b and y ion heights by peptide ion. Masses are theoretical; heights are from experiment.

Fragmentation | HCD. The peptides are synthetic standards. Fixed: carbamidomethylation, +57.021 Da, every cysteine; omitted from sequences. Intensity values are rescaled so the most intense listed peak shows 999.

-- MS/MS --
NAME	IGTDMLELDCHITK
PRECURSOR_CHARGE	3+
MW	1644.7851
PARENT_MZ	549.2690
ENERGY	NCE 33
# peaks
* [147.1128,350] "y1"
* [171.1128,500] "b2"
* [248.1605,579] "y2"
* [272.1605,70] "b3"
* [329.6707,170] "y5^2+"
* [361.2445,230] "y3"
* [387.1874,210] "b4"
* [443.7262,170] "y7^2+"
* [498.3035,240] "y4"
* [508.2475,80] "y8^2+"
* [518.2279,210] "b5"
* [564.7896,250] "y9^2+"
* [630.3098,220] "y10^2+"
* [631.3120,100] "b6"
* [658.3341,549] "y5"
* [687.8232,120] "y11^2+"
* [738.3471,100] "y12^2+"
* [760.3546,50] "b7"
* [766.8578,320] "y13^2+"
* [773.3610,799] "y6"
* [886.4451,889] "y7"
* [1015.4877,999] "y8"
* [1128.5718,460] "y9"
* [1259.6123,70] "y10"
* [1285.5552,30] "b11"
* [1374.6392,50] "y11"

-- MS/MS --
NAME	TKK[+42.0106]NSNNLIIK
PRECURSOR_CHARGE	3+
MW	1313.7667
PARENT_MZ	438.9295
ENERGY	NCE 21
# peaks
* [147.1128,649] "y1"
* [230.1499,90] "b2"
* [243.6861,50] "y4^2+"
* [257.6528,110] "b4^2+"
* [260.1969,529] "y2"
* [300.7076,50] "y5^2+"
* [301.1689,120] "b5^2+"
* [357.7291,30] "y6^2+"
* [358.1903,230] "b6^2+"
* [373.2809,999] "y3"
* [400.2554,70] "b3"
* [415.2118,440] "b7^2+"
* [458.2665,110] "y8^2+"
* [471.7538,400] "b8^2+"
* [486.3650,569] "y4"
* [514.2984,190] "b4"
* [528.2958,150] "b9^2+"
* [543.3193,210] "y9^2+"
* [584.8379,40] "b10^2+"
* [600.4079,739] "y5"
* [601.3304,80] "b5"
* [607.3668,270] "y10^2+"
* [714.4509,220] "y6"
* [715.3734,60] "b6"
* [801.4828,90] "y7"
* [829.4163,170] "b7"
* [942.5003,110] "b8"
* [1055.5844,80] "b9"

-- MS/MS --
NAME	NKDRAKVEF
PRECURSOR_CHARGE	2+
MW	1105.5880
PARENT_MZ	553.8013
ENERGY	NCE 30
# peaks
* [166.0863,60] "y1"
* [295.1288,70] "y2"
* [357.2063,40] "b6^2+"
* [358.1721,60] "b3"
* [394.1973,40] "y3"
* [406.7405,260] "b7^2+"
* [471.2618,999] "b8^2+"
* [496.7798,70] "y8^2+"
* [713.4053,170] "b6"
* [749.4304,40] "y6"
* [812.4737,250] "b7"
* [864.4574,200] "y7"
* [941.5163,40] "b8"